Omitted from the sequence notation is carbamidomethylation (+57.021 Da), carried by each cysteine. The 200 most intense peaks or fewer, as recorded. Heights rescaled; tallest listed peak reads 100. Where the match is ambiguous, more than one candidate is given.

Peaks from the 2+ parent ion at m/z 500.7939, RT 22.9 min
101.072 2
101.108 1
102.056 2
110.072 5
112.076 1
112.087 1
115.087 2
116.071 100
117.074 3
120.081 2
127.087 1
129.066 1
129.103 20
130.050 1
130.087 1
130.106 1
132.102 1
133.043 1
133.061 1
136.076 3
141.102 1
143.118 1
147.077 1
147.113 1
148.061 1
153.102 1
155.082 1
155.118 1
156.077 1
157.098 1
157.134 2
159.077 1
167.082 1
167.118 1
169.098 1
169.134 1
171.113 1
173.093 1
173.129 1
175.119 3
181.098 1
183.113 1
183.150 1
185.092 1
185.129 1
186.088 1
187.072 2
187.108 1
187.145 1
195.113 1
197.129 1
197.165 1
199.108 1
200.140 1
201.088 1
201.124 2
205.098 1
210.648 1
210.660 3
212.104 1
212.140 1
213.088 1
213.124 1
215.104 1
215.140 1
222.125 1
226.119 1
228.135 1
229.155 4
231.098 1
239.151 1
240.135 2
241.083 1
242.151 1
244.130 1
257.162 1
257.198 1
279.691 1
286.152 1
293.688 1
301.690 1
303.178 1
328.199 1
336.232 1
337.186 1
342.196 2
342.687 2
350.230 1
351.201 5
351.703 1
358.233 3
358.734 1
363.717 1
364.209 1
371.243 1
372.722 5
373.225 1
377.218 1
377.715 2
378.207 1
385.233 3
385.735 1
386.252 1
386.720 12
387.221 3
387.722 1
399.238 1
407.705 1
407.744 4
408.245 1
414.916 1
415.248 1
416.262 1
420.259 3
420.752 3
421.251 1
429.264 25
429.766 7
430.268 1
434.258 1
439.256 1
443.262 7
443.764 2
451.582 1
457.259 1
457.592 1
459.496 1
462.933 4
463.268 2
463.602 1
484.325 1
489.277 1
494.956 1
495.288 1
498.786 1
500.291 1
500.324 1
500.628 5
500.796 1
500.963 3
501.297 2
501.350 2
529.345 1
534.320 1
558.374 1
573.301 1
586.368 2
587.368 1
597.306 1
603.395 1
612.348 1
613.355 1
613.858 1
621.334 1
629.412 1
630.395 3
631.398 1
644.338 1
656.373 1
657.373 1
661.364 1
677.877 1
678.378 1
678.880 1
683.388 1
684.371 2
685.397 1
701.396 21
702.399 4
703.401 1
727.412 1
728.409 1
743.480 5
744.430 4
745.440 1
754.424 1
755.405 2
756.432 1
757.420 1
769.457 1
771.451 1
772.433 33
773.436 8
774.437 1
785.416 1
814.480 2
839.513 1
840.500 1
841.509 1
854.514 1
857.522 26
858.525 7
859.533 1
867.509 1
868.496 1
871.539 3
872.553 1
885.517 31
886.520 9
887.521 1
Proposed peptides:
#1 KTRTVDALP (secure)
Mods: none
Mass error: +1.9 ppm
Matched intensity: 59%
Backbone bonds with an ion: 5 of 8
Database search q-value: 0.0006
Measured neutral mass: 999.573 Da
Order taken from the database: K1-R3, T4-V5
Peak annotations: 116.071 = y(1) | 229.155 = y(2) | 386.252 = b(3) | 586.368 = b(5) | 293.688 = b(5)^2 | 701.396 = b(6) | 351.201 = b(6)^2 | 772.433 = b(7) | 386.720 = b(7)^2 | 885.517 = b(8) | 443.262 = b(8)^2 | 377.218 = y(7)-H2O^2 | 212.140 = b(2)-H2O | 213.124 = b(2)-NH3 | 683.388 = b(6)-H2O | 684.371 = b(6)-NH3 | 342.196 = b(6)-H2O^2 | 342.687 = b(6)-NH3^2 | 754.424 = b(7)-H2O | 755.405 = b(7)-NH3 | 377.715 = b(7)-H2O^2 | 378.207 = b(7)-NH3^2 | 867.509 = b(8)-H2O | 868.496 = b(8)-NH3 | 434.258 = b(8)-H2O^2 | 101.108 = a(1) | 558.374 = a(5) | 857.522 = a(8) | 500.796 = prec^2 | 157.134 = internal AL-CO | 159.077 = internal DA-CO | 173.129 = internal TV-CO | 183.113 = internal TV-H2O | 185.129 = internal AL | 187.072 = internal DA | 187.108 = internal VD-CO | 201.124 = internal TV | 215.104 = internal VD | 112.087 = immonium R-NH3 | 117.074 = y(1)+i | 351.703 = b(6)^2+i | 387.221 = b(7)^2+i | 387.722 = b(7)^2+2i | 443.764 = b(8)^2+i | 587.368 = b(5)+i | 702.399 = b(6)+i | 703.401 = b(6)+2i | 773.436 = b(7)+i | 774.437 = b(7)+2i | 858.525 = a(8)+i | 859.533 = a(8)+2i | 886.520 = b(8)+i | 887.521 = b(8)+2i

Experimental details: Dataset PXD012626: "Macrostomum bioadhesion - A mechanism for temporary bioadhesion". Taxonomy: Macrostomum lignano. Experimental condition: strain: DV1; material: tail tissue; extract: deglycosylated. The peptides result from digestion with Lys-N. Tandem mass spectra were obtained on Q Exactive by means of HCD fragmentation.